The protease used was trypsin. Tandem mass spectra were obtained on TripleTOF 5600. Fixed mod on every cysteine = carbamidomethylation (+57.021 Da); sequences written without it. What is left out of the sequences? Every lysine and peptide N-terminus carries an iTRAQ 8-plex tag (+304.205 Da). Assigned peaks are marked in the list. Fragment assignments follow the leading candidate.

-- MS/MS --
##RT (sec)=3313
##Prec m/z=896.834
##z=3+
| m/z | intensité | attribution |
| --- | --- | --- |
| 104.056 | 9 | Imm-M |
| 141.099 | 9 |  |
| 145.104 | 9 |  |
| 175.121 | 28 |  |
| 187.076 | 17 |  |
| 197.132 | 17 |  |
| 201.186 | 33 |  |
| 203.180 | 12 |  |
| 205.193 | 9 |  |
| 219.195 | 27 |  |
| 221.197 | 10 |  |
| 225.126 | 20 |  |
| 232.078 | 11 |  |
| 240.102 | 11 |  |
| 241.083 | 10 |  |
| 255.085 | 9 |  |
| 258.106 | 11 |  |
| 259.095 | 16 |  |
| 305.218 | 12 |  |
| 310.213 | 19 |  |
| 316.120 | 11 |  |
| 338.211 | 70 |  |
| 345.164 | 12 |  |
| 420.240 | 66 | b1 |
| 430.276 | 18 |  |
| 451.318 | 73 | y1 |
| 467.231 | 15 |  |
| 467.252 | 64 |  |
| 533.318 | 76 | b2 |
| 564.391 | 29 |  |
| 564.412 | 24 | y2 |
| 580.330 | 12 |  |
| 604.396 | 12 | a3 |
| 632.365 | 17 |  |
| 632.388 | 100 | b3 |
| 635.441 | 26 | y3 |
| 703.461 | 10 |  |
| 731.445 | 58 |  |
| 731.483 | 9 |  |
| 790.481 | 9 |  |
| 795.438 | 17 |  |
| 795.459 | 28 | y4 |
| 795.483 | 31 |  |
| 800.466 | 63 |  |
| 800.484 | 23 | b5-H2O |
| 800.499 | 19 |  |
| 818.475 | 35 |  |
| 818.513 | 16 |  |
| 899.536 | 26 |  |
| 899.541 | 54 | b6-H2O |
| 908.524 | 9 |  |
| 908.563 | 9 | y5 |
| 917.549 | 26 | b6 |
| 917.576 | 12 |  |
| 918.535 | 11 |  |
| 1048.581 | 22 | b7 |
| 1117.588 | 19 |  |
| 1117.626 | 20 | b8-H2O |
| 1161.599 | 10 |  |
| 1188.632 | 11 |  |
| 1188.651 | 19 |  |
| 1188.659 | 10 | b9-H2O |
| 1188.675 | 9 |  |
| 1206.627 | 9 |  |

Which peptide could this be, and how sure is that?
1) DLVVSVMSAMGEEQICALK: very strong, 99%

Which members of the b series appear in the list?
b1, b2, b3, b6 and b7.

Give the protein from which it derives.
Eukaryotic translation initiation factor 5A (IF5A, J7LMM2), residues 136 to 154 (shared; other genes: 1).